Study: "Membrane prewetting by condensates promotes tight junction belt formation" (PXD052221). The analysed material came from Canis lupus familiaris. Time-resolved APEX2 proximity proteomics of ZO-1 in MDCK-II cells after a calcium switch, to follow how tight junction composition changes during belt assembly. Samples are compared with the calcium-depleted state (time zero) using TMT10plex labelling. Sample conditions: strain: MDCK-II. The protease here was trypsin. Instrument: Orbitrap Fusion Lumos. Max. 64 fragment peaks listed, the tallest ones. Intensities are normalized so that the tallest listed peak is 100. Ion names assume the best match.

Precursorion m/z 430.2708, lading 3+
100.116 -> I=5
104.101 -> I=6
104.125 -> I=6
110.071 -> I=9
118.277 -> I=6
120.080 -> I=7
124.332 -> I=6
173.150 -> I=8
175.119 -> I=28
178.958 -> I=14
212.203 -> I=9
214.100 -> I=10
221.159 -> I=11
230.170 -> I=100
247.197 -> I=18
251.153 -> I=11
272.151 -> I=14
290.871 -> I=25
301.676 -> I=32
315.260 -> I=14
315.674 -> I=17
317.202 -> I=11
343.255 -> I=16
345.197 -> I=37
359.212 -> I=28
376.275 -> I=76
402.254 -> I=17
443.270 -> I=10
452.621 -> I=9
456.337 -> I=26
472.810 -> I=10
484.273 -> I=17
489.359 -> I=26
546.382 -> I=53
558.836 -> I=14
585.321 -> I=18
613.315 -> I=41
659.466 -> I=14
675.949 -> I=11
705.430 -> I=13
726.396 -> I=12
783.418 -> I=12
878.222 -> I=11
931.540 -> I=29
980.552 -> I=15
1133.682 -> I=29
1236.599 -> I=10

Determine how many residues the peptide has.
Its length is 7 residues.

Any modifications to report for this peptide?
Yes. Reportable: a TMT 6/10/11-plex tag on the N-terminus and a TMT 6/10/11-plex tag on K7.

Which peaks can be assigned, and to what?
mz,ion
376.275,y1 +K(tmt)
489.359,y2 +L
546.382,y3 +G
659.466,y4 +L
472.810,y6^2 +RE
345.197,b1 +(tmt)-D
251.153,b2^2 +R
315.674,b3^2 +E
484.273,b2-NH3
613.315,b3-NH3
726.396,b4-NH3
783.418,b5-NH3
317.202,a1
230.170,intact tag

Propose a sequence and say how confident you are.
(tmt)-DRELGLK(tmt)
Probability: 99%
Alternatives: none

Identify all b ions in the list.
b1, b2 and b3.